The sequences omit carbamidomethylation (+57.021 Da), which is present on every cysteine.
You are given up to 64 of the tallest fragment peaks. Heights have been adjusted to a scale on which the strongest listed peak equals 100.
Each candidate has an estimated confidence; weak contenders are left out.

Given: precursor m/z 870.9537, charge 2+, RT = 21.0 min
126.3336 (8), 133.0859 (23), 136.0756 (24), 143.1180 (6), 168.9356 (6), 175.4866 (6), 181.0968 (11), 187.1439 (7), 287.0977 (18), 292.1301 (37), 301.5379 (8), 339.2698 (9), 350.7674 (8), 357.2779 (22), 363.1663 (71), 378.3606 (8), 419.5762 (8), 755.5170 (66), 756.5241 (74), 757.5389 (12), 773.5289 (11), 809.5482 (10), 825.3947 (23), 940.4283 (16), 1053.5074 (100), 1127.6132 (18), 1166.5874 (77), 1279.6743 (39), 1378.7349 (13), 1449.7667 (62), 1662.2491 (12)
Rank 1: YQAVLILDEVMSGFR
ID confidence: 99%
Chemical formula: C79H125N19O23S
Precursor error: +0.7 ppm
Protein match: Glutamate-1-semialdehyde 2,1-aminomutase (hemL, P56115)
Position in protein: 230-244
Species: Helicobacter pylori
Neutral mass: 1739.893 Da
Ion assignments: 1053.5074 (y9), 1166.5874 (y10), 363.1663 (b3), 1449.7667 (y13), 1279.6743 (y11), 292.1301 (b2), 136.0756 (Imm-Y), 825.3947 (y7), 1127.6132 (b10-NH3), 940.4283 (y8), 1378.7349 (y12)

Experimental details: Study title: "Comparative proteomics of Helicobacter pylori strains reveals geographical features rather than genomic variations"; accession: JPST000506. Sample conditions: organism: Helicobacter pylori. The protease here was trypsin.